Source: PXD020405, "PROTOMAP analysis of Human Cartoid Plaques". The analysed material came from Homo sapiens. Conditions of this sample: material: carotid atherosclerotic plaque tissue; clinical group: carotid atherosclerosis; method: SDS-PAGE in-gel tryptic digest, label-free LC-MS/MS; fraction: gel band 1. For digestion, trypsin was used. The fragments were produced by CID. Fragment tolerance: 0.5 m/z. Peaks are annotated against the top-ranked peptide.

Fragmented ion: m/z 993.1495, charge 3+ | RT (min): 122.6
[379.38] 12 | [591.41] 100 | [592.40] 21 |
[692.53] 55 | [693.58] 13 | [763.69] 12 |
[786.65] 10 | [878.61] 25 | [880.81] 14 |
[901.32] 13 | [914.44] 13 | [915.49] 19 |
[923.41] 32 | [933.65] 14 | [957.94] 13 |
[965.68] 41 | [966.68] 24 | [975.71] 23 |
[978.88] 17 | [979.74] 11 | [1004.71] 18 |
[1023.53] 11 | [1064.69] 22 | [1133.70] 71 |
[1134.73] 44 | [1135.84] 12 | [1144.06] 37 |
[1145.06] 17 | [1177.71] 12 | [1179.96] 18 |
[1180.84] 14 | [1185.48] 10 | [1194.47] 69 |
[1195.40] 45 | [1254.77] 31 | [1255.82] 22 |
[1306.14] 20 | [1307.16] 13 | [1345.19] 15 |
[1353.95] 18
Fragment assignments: 379.38 (y3), 591.41 (y5), 692.53 (y6), 763.69 (y7), 878.61 (y8), 965.68 (y9), 1064.69 (y10), 1177.71 (y11), 923.41 (y17 2+), 1353.95 (y26 2+), 933.65 (b9), 1004.71 (b10), 1133.70 (b11), 901.32 (b17 2+), 957.94 (b18 2+), 1194.47 (b23 2+), 978.88 (y18-H2O 2+), 1179.96 (y22-H2O 2+), 786.65 (b8-H2O), 1185.48 (b23-H2O 2+), 592.40 (y5 iso1), 693.58 (y6 iso1), 966.68 (y9 iso1), 1134.73 (b11 iso1)
Plausible peptides: {"[Carbamidomethyl]-TISATATTEAEPEVDNLLVSDATPDGFR": "30%", "TISATATTE[Carbamidomethyl]AEPEVDNLLVSDATPDGFR": "5%"}
The site of the modification is ambiguous.